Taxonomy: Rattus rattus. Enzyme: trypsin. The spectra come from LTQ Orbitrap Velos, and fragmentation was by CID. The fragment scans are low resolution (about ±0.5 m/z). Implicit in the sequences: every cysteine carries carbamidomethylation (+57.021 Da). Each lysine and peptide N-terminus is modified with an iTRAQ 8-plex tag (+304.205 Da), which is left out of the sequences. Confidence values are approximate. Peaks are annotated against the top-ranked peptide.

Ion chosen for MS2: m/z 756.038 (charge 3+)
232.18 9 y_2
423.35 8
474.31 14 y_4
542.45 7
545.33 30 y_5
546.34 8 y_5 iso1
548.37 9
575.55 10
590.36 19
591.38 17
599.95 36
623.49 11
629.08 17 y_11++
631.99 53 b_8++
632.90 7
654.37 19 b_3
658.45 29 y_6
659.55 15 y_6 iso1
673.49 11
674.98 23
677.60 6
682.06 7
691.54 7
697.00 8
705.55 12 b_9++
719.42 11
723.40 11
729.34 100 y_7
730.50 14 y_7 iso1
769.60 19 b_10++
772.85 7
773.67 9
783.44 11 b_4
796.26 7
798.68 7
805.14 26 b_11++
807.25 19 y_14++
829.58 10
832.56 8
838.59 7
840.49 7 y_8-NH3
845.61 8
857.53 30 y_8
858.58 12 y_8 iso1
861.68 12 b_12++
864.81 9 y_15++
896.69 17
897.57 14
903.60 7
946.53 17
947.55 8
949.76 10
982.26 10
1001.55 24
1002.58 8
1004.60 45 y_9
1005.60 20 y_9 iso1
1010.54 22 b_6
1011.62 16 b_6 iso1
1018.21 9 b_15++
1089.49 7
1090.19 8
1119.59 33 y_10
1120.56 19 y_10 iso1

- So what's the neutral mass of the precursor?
  2265.092 Da, which is the difference m/z − 1.00728 multiplied by 3.

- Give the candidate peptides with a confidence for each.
  SM(+15.99)DELNHDFQALALEGR
Reliability: high

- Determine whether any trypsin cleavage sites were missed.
  No, none.

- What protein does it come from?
  Pumilio homolog 1 (Pum1, A6ISP6, Rattus norvegicus), residues 124 to 140.